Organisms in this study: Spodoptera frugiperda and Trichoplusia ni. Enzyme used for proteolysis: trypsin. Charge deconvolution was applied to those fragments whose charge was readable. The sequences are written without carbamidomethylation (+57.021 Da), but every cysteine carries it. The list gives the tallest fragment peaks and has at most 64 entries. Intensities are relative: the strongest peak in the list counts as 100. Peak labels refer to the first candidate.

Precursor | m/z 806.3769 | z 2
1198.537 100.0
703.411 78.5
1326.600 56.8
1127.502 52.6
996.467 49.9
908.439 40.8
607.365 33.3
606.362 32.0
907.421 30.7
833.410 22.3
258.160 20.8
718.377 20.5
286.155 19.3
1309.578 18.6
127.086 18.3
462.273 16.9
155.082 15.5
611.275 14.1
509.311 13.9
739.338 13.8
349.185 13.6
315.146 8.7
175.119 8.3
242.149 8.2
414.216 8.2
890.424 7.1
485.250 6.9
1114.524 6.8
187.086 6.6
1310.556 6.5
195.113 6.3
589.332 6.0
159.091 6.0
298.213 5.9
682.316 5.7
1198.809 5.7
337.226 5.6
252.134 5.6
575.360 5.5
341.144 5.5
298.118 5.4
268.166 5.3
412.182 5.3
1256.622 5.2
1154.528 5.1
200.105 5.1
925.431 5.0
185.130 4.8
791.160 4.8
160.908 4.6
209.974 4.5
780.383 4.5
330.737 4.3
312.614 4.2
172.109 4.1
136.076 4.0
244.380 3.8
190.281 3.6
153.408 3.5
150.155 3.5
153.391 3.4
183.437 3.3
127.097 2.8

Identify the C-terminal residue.
It is arginine (R).

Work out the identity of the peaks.
y_1+ +R = 175.119, y_5+ = 589.332, y_6+ +E = 718.377, y_7+ +D = 833.410, y_8+ +Y = 996.467, y_9+ +M = 1127.502, y_10+ +A = 1198.537, y_11+ +Q = 1326.600, b_2+ +VW = 286.155, b_3+ +Q = 414.216, b_4+ +A = 485.250, y_11-NH3+ = 1309.578, a_2+ = 258.160, int. QA-CO = 172.109, int. LA = 185.130, int. QA = 200.105, int. WQ = 315.146, immonium Y = 136.076, immonium W = 159.091

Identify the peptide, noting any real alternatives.
VWQAMYDETLAER (high)

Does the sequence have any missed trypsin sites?
There are none.

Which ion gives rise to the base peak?
mz=1198.537; ion=y_10+; description=the last 10 residues (AMYDETLAER), charge 1+